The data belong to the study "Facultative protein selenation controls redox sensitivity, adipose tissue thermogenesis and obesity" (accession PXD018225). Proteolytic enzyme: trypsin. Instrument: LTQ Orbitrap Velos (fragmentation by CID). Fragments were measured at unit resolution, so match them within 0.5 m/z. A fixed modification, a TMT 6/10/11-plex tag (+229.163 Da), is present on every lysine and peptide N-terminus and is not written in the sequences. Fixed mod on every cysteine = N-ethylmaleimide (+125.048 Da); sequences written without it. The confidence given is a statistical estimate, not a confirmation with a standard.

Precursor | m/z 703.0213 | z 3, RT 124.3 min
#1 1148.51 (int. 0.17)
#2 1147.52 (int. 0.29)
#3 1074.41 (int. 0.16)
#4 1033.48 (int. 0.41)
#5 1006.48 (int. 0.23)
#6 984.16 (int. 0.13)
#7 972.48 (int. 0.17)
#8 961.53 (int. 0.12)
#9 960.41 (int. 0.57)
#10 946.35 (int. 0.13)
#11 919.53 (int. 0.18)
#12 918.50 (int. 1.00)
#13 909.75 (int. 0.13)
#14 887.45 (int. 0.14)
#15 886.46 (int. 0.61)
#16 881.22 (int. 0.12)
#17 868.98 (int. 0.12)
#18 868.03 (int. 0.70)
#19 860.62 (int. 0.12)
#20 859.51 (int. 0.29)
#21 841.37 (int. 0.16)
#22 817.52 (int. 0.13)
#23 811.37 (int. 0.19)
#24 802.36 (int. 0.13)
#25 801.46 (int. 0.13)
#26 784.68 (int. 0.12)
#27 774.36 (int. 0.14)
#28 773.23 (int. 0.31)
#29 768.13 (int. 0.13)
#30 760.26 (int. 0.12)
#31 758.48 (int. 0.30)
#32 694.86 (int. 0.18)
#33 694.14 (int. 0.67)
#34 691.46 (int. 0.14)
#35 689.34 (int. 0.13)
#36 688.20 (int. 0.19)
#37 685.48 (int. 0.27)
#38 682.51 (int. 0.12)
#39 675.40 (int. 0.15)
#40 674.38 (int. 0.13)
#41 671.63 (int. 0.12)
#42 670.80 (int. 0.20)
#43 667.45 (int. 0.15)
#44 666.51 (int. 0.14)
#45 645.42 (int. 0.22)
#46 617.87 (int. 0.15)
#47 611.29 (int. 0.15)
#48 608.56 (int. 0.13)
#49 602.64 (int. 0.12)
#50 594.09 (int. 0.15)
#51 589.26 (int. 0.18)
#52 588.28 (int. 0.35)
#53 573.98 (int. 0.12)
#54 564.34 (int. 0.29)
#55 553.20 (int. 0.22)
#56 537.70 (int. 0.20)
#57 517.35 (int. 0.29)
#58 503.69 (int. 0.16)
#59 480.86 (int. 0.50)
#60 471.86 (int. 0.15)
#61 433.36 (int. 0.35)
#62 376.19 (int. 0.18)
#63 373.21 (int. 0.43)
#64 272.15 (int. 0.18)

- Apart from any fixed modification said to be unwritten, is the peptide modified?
  No modifications to list.

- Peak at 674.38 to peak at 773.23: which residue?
  Gap: 98.85 | Match: valine (V) | Residue mass: 99.07

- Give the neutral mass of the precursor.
  Evaluating 3 × (m/z − 1.00728) gives 2106.042 Da.

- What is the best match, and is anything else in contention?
  SCEVLFNPFDDITPR (99%)

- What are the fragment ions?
  * 272.15 = y2
* 373.21 = y3
* 480.86 = y8++
* 537.70 = y9++
* 611.29 = y10++
* 674.38 = b3
* 773.23 = b4
* 774.36 = b4 M+1
* 811.37 = b11++
* 868.03 = b12++
* 886.46 = b5
* 887.45 = b5 M+1
* 918.50 = b13++
* 960.41 = y8
* 961.53 = y8 M+1
* 1033.48 = b6
* 1074.41 = y9
* 1147.52 = b7
* 1148.51 = b7 M+1